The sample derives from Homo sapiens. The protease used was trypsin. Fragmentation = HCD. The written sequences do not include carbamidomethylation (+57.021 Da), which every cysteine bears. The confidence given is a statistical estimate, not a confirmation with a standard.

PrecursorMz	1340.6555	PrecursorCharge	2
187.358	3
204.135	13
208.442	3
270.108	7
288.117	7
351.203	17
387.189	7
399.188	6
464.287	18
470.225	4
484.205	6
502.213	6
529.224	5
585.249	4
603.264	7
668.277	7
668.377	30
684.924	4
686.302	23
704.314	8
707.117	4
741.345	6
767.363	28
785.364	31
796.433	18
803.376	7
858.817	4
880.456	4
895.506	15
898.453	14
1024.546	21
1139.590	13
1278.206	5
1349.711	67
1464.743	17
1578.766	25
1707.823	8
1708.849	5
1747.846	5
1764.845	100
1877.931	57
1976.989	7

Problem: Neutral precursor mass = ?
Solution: 2679.296 Da = 2 × (m/z − 1.00728).

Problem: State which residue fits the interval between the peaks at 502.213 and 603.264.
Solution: The step is 101.051; threonine (T) has residue mass 101.048 and matches it.

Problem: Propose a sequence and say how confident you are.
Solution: GTEVN(deam)TTVIGENDPIDEVQGFLFGK
Certainty: 0.99
Other possibilities: none

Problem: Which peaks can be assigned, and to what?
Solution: 204.14 (y2); 351.20 (y3); 464.29 (y4); 668.38 (y6); 796.43 (y7); 895.51 (y8); 1024.55 (y9); 1139.59 (y10); 1349.71 (y12); 1464.74 (y13); 1578.77 (y14); 1707.82 (y15); 1764.85 (y16); 1877.93 (y17); 1976.99 (y18); 288.12 (b3); 387.19 (b4); 502.21 (b5); 603.26 (b6); 704.31 (b7); 803.38 (b8); 1747.85 (y16-NH3); 270.11 (b3-H2O); 484.21 (b5-H2O); 585.25 (b6-H2O); 686.30 (b7-H2O); 785.36 (b8-H2O); 898.45 (b9-H2O)

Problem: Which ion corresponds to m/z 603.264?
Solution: m/z 603.264 represents b6, namely the first 6 residues (GTEVNT), charge 1+.

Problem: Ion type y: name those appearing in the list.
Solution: y2, y3, y4, y6, y7, y8, y9, y10, y12, y13, y14, y15, y16, y17 and y18.

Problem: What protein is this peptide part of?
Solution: UDP-glucose:glycoprotein glucosyltransferase 1 (UGGT1, Q9NYU2), residues 265 to 289.

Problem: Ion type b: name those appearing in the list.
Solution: b3, b4, b5, b6, b7 and b8.